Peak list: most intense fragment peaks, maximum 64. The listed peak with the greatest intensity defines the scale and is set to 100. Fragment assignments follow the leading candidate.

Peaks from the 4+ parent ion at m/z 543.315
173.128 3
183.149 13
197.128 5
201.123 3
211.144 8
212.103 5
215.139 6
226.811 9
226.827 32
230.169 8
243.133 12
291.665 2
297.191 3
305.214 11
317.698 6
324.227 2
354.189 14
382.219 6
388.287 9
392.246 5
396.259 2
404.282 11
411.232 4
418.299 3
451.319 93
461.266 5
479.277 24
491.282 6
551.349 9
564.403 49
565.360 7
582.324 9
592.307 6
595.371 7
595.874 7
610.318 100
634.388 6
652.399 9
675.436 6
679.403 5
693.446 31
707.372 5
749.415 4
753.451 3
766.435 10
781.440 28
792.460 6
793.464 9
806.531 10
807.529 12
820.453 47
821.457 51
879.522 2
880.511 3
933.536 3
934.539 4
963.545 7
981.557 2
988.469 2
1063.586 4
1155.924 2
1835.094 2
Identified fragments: internal GGP = 212.10, whole tag = 305.21, b1 = 404.28, y1 = 451.32, b2 = 551.35, y2 = 565.36, b3-H2O = 634.39, b3 = 652.40, y3 = 679.40, y4-NH3 = 749.42, y4 = 766.44, b4 = 781.44, y5 = 879.52, b5 = 880.51, b6-H2O = 963.55, b6 = 981.56
Proposed peptide: [+304.2071]-VFTEVTVGGPLSNNK[+304.2071]
ID confidence: very high
Elemental formula: C85[13C]14H162N20[15N]4O29
Monoisotopic mass: 2169.2291 Da
Matched intensity: 27%
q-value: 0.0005
Order not fixed by the main ion series: V7-P10
Likely interfering peptide: [+304.2071]-SSMPIIELK[+304.2071] [z=3] - b2 = 479.28, y2 = 564.40, b3 = 610.32, y3 = 693.45, b4 = 707.37, y4 = 806.53, b5 = 820.45, b6 = 933.54

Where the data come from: Enzymatic digestion was performed using trypsin. The spectra were recorded on Orbitrap Fusion Lumos.